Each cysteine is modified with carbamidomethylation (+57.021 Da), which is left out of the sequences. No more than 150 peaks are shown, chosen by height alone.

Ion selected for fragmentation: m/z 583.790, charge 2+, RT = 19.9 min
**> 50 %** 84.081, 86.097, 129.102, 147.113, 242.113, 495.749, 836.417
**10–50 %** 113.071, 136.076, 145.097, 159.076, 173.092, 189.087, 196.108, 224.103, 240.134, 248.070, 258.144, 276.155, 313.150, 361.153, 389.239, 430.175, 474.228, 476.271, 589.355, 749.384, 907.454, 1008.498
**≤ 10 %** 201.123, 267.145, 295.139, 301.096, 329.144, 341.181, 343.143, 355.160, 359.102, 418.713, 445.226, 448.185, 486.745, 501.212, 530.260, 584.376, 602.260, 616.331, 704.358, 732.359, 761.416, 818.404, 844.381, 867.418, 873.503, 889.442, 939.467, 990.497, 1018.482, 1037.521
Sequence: ASTASCISIEK [secure]
Molecular formula: C47H83N13O19S
Calculated monoisotopic mass: 1165.5649 Da
Explained intensity: 82%
Cleavages seen: 9 of 10
Source protein: VWFD domain-containing protein (A0A8C2NQE2)
Organism: Capra hircus
Fragment matches:
  86.097 immonium L/I
  129.102 y1-H2O
  836.417 y7
  242.113 b3-H2O
  495.749 y9-H2O++
  84.081 immonium K-NH3
  147.113 y1
  476.271 y4
  907.454 y8
  159.076 b2
  145.097 internal-TA-CO
  173.092 internal-TA
  276.155 y2
  749.384 y6
  258.144 y2-H2O
  589.355 y5
  313.150 b4-H2O
  1008.498 y9
  189.087 internal-ST
  248.070 internal-SC
  389.239 y3
  361.153 internal-SCI
  201.123 internal-IS
  418.713 y7++
  448.185 internal-SCIS
  445.226 y8-H2O++
  889.442 y8-H2O
  343.143 internal-SCI-H2O
  818.404 y7-H2O
  990.497 y9-H2O
  732.359 y6-NH3

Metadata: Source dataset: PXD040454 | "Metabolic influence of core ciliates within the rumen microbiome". The sample analysed here came from Capra hircus. Genome-centric metaproteomics of rumen fluid from lactating cattle and goats fed a control diet or a diet supplemented with corn oil and wheat starch, to describe the metabolic niches of rumen protozoa (ciliates) relative to bacteria and their link to methane emission. This dataset holds goat rumen fluid metaproteomes. The sample: material: rumen fluid. Peptides were produced with trypsin as the protease. Tandem mass spectra were obtained on Q Exactive HF.